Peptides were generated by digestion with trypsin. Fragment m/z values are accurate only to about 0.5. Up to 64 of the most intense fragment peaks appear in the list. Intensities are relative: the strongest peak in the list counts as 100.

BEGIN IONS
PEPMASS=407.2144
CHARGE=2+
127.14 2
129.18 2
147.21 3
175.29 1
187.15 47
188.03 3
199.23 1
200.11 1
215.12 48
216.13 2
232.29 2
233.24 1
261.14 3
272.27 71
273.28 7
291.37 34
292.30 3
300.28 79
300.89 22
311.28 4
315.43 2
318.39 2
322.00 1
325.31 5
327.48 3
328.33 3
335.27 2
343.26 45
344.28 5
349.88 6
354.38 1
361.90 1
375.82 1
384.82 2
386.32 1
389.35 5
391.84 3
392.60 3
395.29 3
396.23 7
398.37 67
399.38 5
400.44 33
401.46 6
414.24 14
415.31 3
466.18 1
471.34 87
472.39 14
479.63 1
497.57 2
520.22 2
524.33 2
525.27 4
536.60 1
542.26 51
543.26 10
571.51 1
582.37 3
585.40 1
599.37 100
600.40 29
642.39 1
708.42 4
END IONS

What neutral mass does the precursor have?
A neutral mass of 812.414 Da follows from (m/z − 1.00728) × 2.

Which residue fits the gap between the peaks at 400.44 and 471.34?
The gap comes to 70.90. The residue that fits is alanine (A), residue mass 71.04.

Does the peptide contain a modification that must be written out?
No modifications to list.

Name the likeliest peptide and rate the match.
1. DVQAQPR (high, 99%)

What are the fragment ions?
  599.37 y_5
  471.34 y_4
  300.28 y_5^2
  272.27 y_2
  398.37 precursor-18^2
  542.26 b_5
  215.12 b_2
  187.15 a_2
  343.26 b_3
  400.44 y_3
  600.40 y_5 isotope
  414.24 b_4
  472.39 y_4 isotope
  543.26 b_5 isotope
  396.23 b_4-18
  349.88 y_6^2
  401.46 y_3 isotope
  325.31 b_3-18
  525.27 b_5-17
  582.37 y_5-17
  415.31 b_4 isotope
  524.33 b_5-18

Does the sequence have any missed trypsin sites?
There are none.

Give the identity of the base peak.
That's y_5 at m/z 599.37, in other words the last 5 residues (QAQPR), charge 1+.

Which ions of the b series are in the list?
b2, b3, b4 and b5.

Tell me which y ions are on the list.
y2, y3, y4, y5 and y6.